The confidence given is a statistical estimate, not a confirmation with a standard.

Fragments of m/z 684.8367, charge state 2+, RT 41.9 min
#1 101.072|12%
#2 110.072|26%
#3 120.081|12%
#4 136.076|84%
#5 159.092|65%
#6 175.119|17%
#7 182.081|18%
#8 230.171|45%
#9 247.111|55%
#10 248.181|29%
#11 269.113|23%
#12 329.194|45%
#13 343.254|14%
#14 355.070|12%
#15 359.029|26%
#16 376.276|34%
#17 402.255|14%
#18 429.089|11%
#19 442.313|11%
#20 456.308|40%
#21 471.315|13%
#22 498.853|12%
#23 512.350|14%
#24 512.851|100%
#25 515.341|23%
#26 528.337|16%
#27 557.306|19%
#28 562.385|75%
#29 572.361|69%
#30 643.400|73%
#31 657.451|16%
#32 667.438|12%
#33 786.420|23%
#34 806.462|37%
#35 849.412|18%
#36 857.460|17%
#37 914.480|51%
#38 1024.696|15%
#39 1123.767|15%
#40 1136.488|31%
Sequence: [+229.1629]-GQIEEAGWSY 0.85
Mods: a TMT 6/10/11-plex tag on the N-terminus | Monoisotopic mass: 1367.6560 Da | Share of listed intensity explained: 29% | Source protein: ATP-dependent 6-phosphofructokinase, muscle type (Pfkm, P47858) | Protein positions: 446-455 | Protein's organism: Rattus norvegicus | Precursor neutral mass: 1367.659 Da | Termini: one end was not made by the enzyme
Fragment assignments:
#1 101.072|12% [imm Q]
#2 110.072|26% [n/a]
#3 120.081|12% [n/a]
#4 136.076|84% [imm Y]
#5 159.092|65% [imm W]
#6 175.119|17% [n/a]
#7 182.081|18% [y1]
#8 230.171|45% [whole tag]
#9 247.111|55% [n/a]
#10 248.181|29% [n/a]
#11 269.113|23% [y2]
#12 329.194|45% [n/a]
#13 343.254|14% [n/a]
#14 355.070|12% [n/a]
#15 359.029|26% [n/a]
#16 376.276|34% [n/a]
#17 402.255|14% [n/a]
#18 429.089|11% [n/a]
#19 442.313|11% [n/a]
#20 456.308|40% [n/a]
#21 471.315|13% [n/a]
#22 498.853|12% [n/a]
#23 512.350|14% [n/a]
#24 512.851|100% [n/a]
#25 515.341|23% [n/a]
#26 528.337|16% [b3]
#27 557.306|19% [n/a]
#28 562.385|75% [n/a]
#29 572.361|69% [n/a]
#30 643.400|73% [n/a]
#31 657.451|16% [n/a]
#32 667.438|12% [n/a]
#33 786.420|23% [b5]
#34 806.462|37% [n/a]
#35 849.412|18% [n/a]
#36 857.460|17% [b6]
#37 914.480|51% [b7]
#38 1024.696|15% [n/a]
#39 1123.767|15% [n/a]
#40 1136.488|31% [n/a]

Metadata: The analysed material came from Rattus norvegicus. The sample: material: adenohypophysis; multiplexed conditions: negative control and GnRH (gonadorelin) treated. Peptides were generated by digestion with trypsin. Instrument: Q Exactive HF (fragmentation by HCD).